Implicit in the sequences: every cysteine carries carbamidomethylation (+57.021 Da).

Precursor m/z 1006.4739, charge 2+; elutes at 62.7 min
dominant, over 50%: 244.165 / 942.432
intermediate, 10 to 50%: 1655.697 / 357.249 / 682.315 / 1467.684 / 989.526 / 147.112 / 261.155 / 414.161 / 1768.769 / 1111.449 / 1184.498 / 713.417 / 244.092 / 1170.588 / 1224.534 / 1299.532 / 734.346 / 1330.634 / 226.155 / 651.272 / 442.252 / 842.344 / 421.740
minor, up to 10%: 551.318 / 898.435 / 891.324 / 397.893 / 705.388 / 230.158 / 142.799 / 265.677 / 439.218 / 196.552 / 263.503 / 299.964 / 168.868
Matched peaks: y1 +K (147.11), y2 +P (244.17), y3 +L (357.25), y6 +QLD (713.42), y11 (1170.59), y12 +C (1330.63), y13 +H (1467.68), y13²⁺ (734.35), y17²⁺ (898.44), b7 (682.32), b8 +C (842.34), b12 (1184.50), b13 +D (1299.53), b16 +QLD (1655.70), b17 +L (1768.77), y2-H2O (226.16), b5-H2O (414.16), DQ internal (244.09)
Ranking:
1. SEGGTIHCGEGVDQLDLPK, 99%
Formula: C83H134N24O32S
Precursor error: +0.8 ppm
Bonds covered: 9 of 18
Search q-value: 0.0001
From protein: 2-aminomuconic semialdehyde dehydrogenase (ALDH8A1, A0A671W9X5)
Order not fixed by the main ion series: S1-E2, G3-I6, G9-V12, Q14-D16

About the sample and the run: The sample comes from Sparus aurata. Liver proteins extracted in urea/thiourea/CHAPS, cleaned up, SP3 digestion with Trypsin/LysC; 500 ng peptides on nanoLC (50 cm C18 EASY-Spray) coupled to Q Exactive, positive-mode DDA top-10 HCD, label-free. Proteins were digested with trypsin. Which instrument? Q Exactive.